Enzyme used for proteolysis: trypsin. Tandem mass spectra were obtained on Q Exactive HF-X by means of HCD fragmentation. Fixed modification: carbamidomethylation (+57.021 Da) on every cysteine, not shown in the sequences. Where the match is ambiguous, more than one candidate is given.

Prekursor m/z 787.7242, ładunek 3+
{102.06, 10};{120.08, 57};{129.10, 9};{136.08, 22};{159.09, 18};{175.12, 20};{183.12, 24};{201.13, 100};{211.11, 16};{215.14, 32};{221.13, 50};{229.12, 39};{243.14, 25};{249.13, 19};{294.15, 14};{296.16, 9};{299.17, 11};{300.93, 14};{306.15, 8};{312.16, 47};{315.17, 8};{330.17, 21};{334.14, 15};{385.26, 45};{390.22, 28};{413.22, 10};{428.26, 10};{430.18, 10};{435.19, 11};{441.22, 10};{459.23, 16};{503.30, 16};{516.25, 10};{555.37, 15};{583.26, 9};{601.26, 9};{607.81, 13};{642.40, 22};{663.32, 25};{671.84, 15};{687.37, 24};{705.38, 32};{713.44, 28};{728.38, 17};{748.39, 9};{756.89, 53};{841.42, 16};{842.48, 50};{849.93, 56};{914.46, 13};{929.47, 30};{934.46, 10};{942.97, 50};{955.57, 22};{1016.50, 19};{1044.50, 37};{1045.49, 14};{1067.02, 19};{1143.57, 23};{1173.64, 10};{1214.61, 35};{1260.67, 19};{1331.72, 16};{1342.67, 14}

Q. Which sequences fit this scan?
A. EVTFGEWGLQAVDSHW(ox)ITNR (confidence 90%)

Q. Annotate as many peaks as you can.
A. 102.06 (a1); 120.08 (imm(F)); 159.09 (imm(W)); 175.12 (y1); 201.13 (a2); 211.11 (b2-H2O); 215.14 (internal-IT); 221.13 (internal-TF-CO); 229.12 (b2); 249.13 (internal-TF); 299.17 (internal-GLQ); 306.15 (internal-TFG); 312.16 (b3-H2O); 330.17 (b3); 334.14 (internal-FGE); 390.22 (y3); 430.18 (internal-GEWG); 435.19 (internal-TFGE); 459.23 (b4-H2O); 503.30 (y4); 516.25 (b5-H2O); 607.81 (y10^2); 663.32 (y11-NH3^2); 671.84 (y11^2); 687.37 (y5-H2O); 705.38 (y5); 728.38 (y12^2); 748.39 (y13-NH3^2); 756.89 (y13^2); 841.42 (y14-NH3^2); 849.93 (y14^2); 914.46 (y15^2); 929.47 (y7); 934.46 (y16-NH3^2); 942.97 (y16^2); 1016.50 (y17^2); 1044.50 (y8); 1067.02 (y18^2); 1143.57 (y9); 1214.61 (y10); 1342.67 (y11)